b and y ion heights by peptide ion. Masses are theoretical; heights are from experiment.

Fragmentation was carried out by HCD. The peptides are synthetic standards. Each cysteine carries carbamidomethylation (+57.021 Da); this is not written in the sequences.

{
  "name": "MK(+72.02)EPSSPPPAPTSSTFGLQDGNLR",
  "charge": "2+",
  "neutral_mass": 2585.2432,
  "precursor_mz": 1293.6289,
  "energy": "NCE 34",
  "msms": {"175.119": [15, "y1"],"332.164": [39, "b2"],"459.267": [47, "y4"],"461.206": [41, "b3"],"558.259": [12, "b4"],"732.323": [10, "b6"],"879.444": [74, "y17 2+"],"927.971": [73, "y18 2+"],"1294.639": [100, "y12"],"1492.739": [34, "y14"],"1660.829": [14, "y16"],"1757.882": [25, "y17"],"1854.934": [20, "y18"]}
}

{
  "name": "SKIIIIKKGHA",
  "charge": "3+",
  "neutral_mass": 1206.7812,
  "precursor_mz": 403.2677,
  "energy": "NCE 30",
  "msms": {"216.134": [59, "b2"],"227.114": [22, "y2"],"270.666": [13, "y5 2+"],"284.135": [29, "y3"],"327.208": [15, "y6 2+"],"329.218": [26, "b3"],"383.750": [69, "y7 2+"],"412.230": [67, "y4"],"440.292": [76, "y8 2+"],"442.302": [43, "b4"],"496.834": [100, "y9 2+"],"540.325": [83, "y5"],"555.386": [29, "b5"],"560.882": [15, "y10 2+"],"653.409": [80, "y6"],"766.493": [80, "y7"],"879.577": [10, "y8"]}
}

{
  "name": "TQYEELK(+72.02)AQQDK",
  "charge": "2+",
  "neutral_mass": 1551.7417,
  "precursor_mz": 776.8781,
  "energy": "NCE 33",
  "msms": {"147.113": [11, "y1"],"230.114": [100, "b2"],"262.140": [11, "y2"],"390.198": [14, "y3"],"393.177": [14, "b3"],"451.751": [1, "y7 2+"],"518.253": [18, "b8 2+"],"518.257": [18, "y4"],"522.219": [5, "b4"],"589.294": [63, "y5"],"651.262": [3, "b5"],"764.346": [4, "b6"],"789.410": [48, "y6"],"902.494": [38, "y7"],"964.462": [1, "b7"],"1031.537": [38, "y8"],"1160.579": [37, "y9"],"1323.643": [75, "y10"]}
}

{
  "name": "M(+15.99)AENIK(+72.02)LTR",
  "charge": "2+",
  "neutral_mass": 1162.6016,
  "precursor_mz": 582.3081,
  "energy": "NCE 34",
  "msms": {"175.119": [100, "y1"],"219.080": [39, "b2"],"276.167": [15, "y2"],"348.122": [17, "b3"],"389.251": [31, "y3"],"462.165": [9, "b4"],"575.249": [6, "b5"],"589.367": [54, "y4"],"702.451": [22, "y5"],"816.494": [62, "y6"],"945.536": [54, "y7"],"1016.573": [21, "y8"]}
}

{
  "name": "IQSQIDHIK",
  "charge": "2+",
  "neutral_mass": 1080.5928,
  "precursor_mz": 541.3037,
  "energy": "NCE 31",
  "msms": {"147.113": [7, "y1"],"242.150": [33, "b2"],"260.197": [4, "y2"],"329.182": [4, "b3"],"397.256": [11, "y3"],"420.732": [2, "y7 2+"],"457.241": [1, "b4"],"484.762": [9, "y8 2+"],"512.283": [10, "y4"],"625.367": [10, "y5"],"753.425": [8, "y6"],"840.457": [100, "y7"],"935.495": [1, "b8"],"968.516": [8, "y8"]}
}

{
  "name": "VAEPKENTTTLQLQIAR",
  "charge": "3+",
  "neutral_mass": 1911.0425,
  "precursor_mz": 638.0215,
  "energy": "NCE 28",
  "msms": {"171.113": [44, "b2"],"175.119": [8, "y1"],"246.156": [15, "y2"],"300.155": [22, "b3"],"359.240": [24, "y3"],"364.724": [3, "y6 2+"],"421.266": [11, "y7 2+"],"435.222": [2, "b8 2+"],"487.299": [58, "y4"],"536.269": [3, "b10 2+"],"600.383": [85, "y5"],"654.346": [3, "b6"],"656.841": [7, "b12 2+"],"728.441": [100, "y6"],"768.389": [5, "b7"],"806.954": [36, "y14 2+"],"841.525": [34, "y7"],"869.436": [12, "b8"],"871.476": [8, "y15 2+"],"906.994": [9, "y16 2+"],"942.573": [40, "y8"],"970.484": [8, "b9"],"1043.621": [3, "y9"],"1071.532": [18, "b10"],"1184.616": [7, "b11"]}
}

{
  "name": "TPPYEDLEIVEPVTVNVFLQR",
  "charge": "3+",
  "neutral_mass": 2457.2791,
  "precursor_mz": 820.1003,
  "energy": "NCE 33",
  "msms": {"175.119": [11, "y1"],"199.108": [4, "b2"],"303.178": [5, "y2"],"416.262": [7, "y3"],"459.224": [2, "b4"],"563.330": [21, "y4"],"586.843": [9, "y10 2+"],"588.266": [2, "b5"],"662.398": [11, "y5"],"703.293": [8, "b6"],"776.441": [46, "y6"],"816.377": [14, "b7"],"875.510": [21, "y7"],"945.420": [51, "b8"],"976.557": [54, "y8"],"1058.504": [38, "b9"],"1075.626": [14, "y9"],"1157.573": [12, "b10"],"1172.679": [100, "y10"],"1286.615": [14, "b11"],"1301.721": [17, "y11"],"1400.790": [6, "y12"]}
}

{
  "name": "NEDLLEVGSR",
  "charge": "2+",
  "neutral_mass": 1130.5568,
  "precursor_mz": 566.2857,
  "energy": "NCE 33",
  "msms": {"175.119": [27, "y1"],"244.093": [52, "b2"],"262.151": [5, "y2"],"319.172": [25, "y3"],"359.120": [48, "b3"],"418.241": [41, "y4"],"472.204": [10, "b4"],"547.283": [65, "y5"],"660.367": [83, "y6"],"773.452": [45, "y7"],"888.479": [100, "y8"],"1017.521": [7, "y9"]}
}

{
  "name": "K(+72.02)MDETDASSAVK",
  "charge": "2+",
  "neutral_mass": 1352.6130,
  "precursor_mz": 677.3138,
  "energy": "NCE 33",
  "msms": {"147.113": [16, "y1"],"246.181": [6, "y2"],"317.218": [8, "y3"],"332.164": [16, "b2"],"404.250": [13, "y4"],"432.176": [4, "b7 2+"],"447.191": [23, "b3"],"491.282": [13, "y5"],"562.320": [20, "y6"],"576.233": [3, "b4"],"778.394": [26, "y8"],"792.308": [2, "b6"],"863.345": [2, "b7"],"907.437": [18, "y9"],"1022.464": [100, "y10"],"1153.504": [38, "y11"]}
}